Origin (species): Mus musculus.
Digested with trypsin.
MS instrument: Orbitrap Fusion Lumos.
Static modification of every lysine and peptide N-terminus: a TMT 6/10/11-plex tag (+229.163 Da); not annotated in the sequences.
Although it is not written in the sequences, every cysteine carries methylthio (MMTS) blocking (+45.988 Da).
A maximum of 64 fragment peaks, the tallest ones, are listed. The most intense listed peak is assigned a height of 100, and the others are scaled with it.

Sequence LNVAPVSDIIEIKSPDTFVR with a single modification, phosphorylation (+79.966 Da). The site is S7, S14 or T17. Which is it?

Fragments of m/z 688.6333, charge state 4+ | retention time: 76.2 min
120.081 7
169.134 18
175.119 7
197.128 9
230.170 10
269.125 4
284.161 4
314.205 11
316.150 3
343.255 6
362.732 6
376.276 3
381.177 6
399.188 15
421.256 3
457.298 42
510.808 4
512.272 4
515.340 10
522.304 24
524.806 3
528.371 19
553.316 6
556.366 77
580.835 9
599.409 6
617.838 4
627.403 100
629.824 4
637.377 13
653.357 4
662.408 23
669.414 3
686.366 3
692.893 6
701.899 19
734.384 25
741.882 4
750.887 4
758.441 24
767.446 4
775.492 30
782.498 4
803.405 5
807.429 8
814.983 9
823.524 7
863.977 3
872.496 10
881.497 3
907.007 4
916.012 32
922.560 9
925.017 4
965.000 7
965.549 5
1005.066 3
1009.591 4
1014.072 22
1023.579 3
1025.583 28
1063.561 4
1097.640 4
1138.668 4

S14 accounts for y4 at 522.304 and y6 at 734.384, which T17 cannot do. Modification at S14 explains y11^2+ at 807.429, b8 at 1025.583 and b9 at 1138.668; modification at S7 does not. site: S14 | peptide: LNVAPVSDIIEIKS[Phospho]PDTFVR.

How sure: 0.99
Annotation: 627.40 b4 | 556.37 b3 | 457.30 b2 | 916.01 y14-H3PO4^2+ | 1025.58 b8 | 734.38 y6 | 758.44 y11-H3PO4^2+ | 522.30 y4 | 1014.07 y16-H3PO4^2+ | 701.90 y10-H3PO4^2+ | 528.37 a3 | 169.13 int PV-CO | 399.19 int PVSD | 637.38 y9-H3PO4^2+ | 230.17 tag ion | 872.50 y13-H3PO4^2+ | 580.84 y8-H3PO4^2+ | 814.98 y12-H3PO4^2+ | 197.13 int PV | 807.43 y11^2+ | 175.12 y1 | 120.08 imm. F | 965.00 y14^2+ | 823.52 b6 | 343.26 b1 | 599.41 a4 | 803.41 y7-H3PO4 | 965.55 y15-H3PO4^2+ | 284.16 int PVS | 741.88 y10-H2O^2+ | 1138.67 b9 | 750.89 y10^2+ | 512.27 int PVSDI | 629.82 y8^2+ | 316.15 int SDI | 863.98 y12^2+ | 421.26 y3 | 686.37 y9^2+